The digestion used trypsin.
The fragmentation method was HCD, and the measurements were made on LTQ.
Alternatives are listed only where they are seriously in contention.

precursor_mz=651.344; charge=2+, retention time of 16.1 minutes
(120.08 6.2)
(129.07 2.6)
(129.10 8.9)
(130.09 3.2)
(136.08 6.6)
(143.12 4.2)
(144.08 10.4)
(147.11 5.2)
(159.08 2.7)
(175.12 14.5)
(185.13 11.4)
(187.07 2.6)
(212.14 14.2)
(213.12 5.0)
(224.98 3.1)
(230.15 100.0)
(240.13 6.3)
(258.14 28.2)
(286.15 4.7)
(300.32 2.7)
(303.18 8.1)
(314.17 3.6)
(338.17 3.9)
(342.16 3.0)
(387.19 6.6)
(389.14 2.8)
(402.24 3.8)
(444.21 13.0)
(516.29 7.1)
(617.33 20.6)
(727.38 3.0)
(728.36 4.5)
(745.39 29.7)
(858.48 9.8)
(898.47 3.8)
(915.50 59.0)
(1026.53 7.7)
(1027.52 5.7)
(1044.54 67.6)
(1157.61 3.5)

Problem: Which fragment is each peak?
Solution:
m/z 175.12: y1
m/z 303.18: y2
m/z 402.24: y3
m/z 516.29: y4
m/z 617.33: y5
m/z 745.39: y6
m/z 858.48: y7
m/z 915.50: y8
m/z 1044.54: y9
m/z 1157.61: y10
m/z 258.14: b2
m/z 387.19: b3
m/z 444.21: b4
m/z 286.15: y2-NH3
m/z 727.38: y6-H2O
m/z 728.36: y6-NH3
m/z 898.47: y8-NH3
m/z 1026.53: y9-H2O
m/z 1027.52: y9-NH3
m/z 240.13: b2-H2O
m/z 230.15: a2
m/z 159.08: int EG-CO
m/z 187.07: int EG

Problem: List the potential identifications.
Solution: [Carbamidomethyl]-SLEGLQTNVQR, probability 85%

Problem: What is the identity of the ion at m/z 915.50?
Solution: That peak, m/z 915.50, is y8: the last 8 residues (GLQTNVQR), charge 1+.